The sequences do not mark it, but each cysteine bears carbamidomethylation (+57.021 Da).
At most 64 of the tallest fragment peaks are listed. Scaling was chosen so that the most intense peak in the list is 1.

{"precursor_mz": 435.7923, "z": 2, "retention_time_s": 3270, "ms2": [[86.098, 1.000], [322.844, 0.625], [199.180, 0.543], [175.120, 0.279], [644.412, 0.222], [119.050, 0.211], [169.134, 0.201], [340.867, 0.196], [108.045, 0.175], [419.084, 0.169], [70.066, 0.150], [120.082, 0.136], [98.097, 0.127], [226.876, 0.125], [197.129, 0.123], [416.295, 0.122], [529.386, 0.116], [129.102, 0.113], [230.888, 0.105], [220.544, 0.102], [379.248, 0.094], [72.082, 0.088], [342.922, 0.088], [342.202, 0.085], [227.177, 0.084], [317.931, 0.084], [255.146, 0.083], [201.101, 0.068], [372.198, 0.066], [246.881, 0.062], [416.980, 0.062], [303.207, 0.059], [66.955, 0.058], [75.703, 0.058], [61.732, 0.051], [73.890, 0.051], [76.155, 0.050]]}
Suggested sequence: LLDLIKR
How sure: 0.95
Mods: none | Monoisotopic mass: 869.5698 Da | Matched intensity: 42% | Protein: DEAD-box ATP-dependent RNA helicase CshA (cshA, P0A4D7) | Measured neutral mass: 869.570 Da
Peak assignments:
mz,ion
86.098,immonium L/I
199.180,a(2)
175.120,y(1)
644.412,y(5)
416.295,y(3)
529.386,y(4)
379.248,y(6)++
342.202,b(3)
227.177,b(2)

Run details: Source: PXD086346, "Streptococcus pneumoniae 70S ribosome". The specimen is from Streptococcus pneumoniae TIGR4. Experimental condition: strain: TIGR4; material: purified 70S ribosome; genotype: wild type; extract: in-gel trypsin digest, three gel slices. The peptides come from proteins digested with trypsin. The mass spectrometer used for acquisition was Q Exactive HF.